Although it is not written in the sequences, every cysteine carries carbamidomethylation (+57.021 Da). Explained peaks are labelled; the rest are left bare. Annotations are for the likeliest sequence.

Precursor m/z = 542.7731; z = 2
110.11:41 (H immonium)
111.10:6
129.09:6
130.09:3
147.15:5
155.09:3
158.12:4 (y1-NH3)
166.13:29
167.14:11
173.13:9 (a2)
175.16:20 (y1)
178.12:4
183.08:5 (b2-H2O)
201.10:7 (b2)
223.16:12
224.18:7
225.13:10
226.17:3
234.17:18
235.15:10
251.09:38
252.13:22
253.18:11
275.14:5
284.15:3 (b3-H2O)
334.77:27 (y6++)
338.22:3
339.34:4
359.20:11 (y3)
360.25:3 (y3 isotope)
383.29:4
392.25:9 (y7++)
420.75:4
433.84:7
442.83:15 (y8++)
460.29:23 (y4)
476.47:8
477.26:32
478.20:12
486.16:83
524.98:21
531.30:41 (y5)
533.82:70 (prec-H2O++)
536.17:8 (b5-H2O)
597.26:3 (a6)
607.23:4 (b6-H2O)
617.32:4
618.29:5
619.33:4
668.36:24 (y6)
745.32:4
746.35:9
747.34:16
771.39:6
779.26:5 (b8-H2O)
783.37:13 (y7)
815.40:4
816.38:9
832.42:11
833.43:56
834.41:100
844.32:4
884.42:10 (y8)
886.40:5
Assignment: EATDHATALR, secure, 99%
PTMs: none
Calculated monoisotopic mass: 1083.5309 Da
Cleavages seen: 7 of 9
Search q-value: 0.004
Order not fixed by the main ion series: E1-A2, A8-L9

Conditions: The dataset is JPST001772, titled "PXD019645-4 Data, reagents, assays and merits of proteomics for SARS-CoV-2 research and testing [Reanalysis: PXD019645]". Proteins were cut into peptides with trypsin. Measurements were performed with Orbitrap Fusion Lumos as the instrument. Fragment tolerance: 0.5 m/z.